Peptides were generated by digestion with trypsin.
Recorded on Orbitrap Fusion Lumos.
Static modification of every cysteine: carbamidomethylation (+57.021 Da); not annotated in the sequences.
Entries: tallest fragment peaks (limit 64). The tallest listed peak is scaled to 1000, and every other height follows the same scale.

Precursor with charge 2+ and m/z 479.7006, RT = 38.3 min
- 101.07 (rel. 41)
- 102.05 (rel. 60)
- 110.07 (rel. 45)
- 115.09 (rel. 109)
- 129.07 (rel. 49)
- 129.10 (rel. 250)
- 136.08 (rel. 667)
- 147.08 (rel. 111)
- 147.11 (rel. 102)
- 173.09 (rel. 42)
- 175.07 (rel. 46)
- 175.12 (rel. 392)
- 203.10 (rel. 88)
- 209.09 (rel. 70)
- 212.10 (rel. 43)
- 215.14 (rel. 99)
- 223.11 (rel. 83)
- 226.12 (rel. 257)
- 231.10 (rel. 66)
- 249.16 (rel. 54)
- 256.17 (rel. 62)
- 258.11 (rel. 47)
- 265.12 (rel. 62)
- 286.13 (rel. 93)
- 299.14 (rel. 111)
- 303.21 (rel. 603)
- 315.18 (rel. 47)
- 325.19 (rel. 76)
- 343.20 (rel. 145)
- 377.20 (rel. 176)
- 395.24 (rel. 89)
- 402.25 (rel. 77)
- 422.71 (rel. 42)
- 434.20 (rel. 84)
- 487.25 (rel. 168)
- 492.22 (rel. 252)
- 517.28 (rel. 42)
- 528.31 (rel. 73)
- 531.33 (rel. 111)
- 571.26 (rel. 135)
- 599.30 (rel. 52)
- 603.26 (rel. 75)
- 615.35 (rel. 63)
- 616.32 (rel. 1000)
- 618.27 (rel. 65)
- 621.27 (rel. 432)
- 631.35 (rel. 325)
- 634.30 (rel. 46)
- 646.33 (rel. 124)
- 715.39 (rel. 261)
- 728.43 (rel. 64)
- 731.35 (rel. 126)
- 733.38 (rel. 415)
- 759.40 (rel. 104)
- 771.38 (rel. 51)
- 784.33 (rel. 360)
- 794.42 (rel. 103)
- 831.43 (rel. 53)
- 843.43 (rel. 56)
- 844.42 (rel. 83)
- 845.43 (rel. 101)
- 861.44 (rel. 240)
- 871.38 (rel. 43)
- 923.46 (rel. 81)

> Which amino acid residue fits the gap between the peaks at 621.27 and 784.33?
The observed gap, 163.06, agrees with the residue mass of tyrosine (Y), 163.06.

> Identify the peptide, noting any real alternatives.
1. SSYEDMAR	99%

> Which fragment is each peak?
imm. Y (136.08), y5 (621.27), y1 (175.12), y6 (784.33), y4 (492.22), y3 (377.20), a2 (147.08), y5-H2O (603.26), imm. E (102.05), b2 (175.07)

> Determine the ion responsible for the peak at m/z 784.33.
m/z 784.33, ion y6, the last 6 residues (YEDMAR), charge 1+.